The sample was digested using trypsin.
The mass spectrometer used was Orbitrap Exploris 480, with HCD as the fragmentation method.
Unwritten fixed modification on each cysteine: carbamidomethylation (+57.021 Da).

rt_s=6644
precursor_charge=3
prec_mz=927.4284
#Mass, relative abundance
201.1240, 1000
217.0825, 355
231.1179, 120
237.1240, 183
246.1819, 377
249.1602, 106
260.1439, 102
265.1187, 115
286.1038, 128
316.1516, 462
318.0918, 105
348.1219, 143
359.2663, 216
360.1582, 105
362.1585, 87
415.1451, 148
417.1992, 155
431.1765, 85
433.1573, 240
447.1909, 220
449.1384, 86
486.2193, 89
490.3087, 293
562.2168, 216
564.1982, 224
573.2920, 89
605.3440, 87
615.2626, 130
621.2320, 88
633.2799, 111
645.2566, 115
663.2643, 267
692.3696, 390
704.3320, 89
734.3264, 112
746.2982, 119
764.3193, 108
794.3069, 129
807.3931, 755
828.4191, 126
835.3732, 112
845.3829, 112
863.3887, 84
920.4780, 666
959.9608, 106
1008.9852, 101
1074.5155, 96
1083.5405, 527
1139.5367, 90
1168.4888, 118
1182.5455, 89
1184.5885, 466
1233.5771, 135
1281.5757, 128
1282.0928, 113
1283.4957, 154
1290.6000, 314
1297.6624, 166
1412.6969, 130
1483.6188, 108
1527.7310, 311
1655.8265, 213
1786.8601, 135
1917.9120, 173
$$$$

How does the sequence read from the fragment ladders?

For precursor m/z 927.4284 and charge 3+: neutral mass 2779.263 Da.

y series, C-terminal residue first, counted from water plus a proton (19.018):
y2 246.1819: +227.1641 = a gap consistent with K + V
y3 359.2663: +113.0844 = L/I
y4 490.3087: +131.0424 = M
y5 605.3440: +115.0353 = D
y6 692.3696: +87.0256 = S
y7 807.3931: +115.0235 = D
y8 920.4780: +113.0849 = L/I
y9 1083.5405: +163.0625 = Y
y10 1184.5885: +101.0480 = T
y11 1297.6624: +113.0739 = L/I
y12 1412.6969: +115.0345 = D
y13 1527.7310: +115.0341 = D
y14 1655.8265: +128.0955 = K
y15 1786.8601: +131.0336 = M
y16 1917.9120: +131.0519 = M
MH+ exceeds the last y ion by 862.36, corresponding to an unassigned stretch

b ladder, read from the N-terminal end, beginning with a proton (1.007):
b2 201.1240: +200.1167 = a gap consistent with L/I + S, or T + V
b3 316.1516: +115.0276 = D
b4 417.1992: +101.0476 = T
b6 633.2799: +216.0807 = a gap consistent with D + T, or E + S
b7 764.3193: +131.0394 = M
b8 863.3887: +99.0694 = V
b? 1483.6188: +620.2301 = an unassigned stretch

Together the steps give <200.1167>DT<216.0807>MVMMKDDLTYLDSDML<227.1641>, with each open stretch written as its mass. Read L as L or I.

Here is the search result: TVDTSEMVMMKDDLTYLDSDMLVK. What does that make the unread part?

- TV: calculated 200.116, observed 200.1167
- SE: calculated 216.075, observed 216.0807
- VK: calculated 227.163, observed 227.1641
Peptide mass: 2779.268 Da (calculated).

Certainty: 99%
Fragment assignments: 201.1240 = b_2 | 807.3931 = y_7 | 920.4780 = y_8 | 1083.5405 = y_9 | 1184.5885 = y_10 | 316.1516 = b_3 | 692.3696 = y_6 | 246.1819 = y_2 | 217.0825 = internal DT | 1290.6000 = y_22^2+ | 1527.7310 = y_13 | 490.3087 = y_4 | 433.1573 = internal DTSE | 447.1909 = internal SEMV | 359.2663 = y_3 | 1655.8265 = y_14 | 237.1240 = internal TY-CO | 1917.9120 = y_16 | 1297.6624 = y_11 | 417.1992 = b_4 | 348.1219 = internal SEM | 1786.8601 = y_15 | 1412.6969 = y_12 | 615.2626 = b_6-H2O | 1281.5757 = y_22-H2O^2+ | 828.4191 = y_14^2+ | 231.1179 = internal MV | 746.2982 = b_7-H2O | 265.1187 = internal TY | 1282.0928 = y_22-NH3^2+ | 845.3829 = b_8-H2O | 633.2799 = b_6 | 1483.6188 = b_13 | 764.3193 = b_7 | 360.1582 = internal EMV | 318.0918 = internal DSD | 260.1439 = internal MK | 1008.9852 = y_17^2+ | 1074.5155 = y_18^2+ | 486.2193 = b_5-H2O | 1182.5455 = y_20^2+ | 362.1585 = internal MVM | 605.3440 = y_5 | 449.1384 = internal DSDM | 431.1765 = internal LDSD | 863.3887 = b_8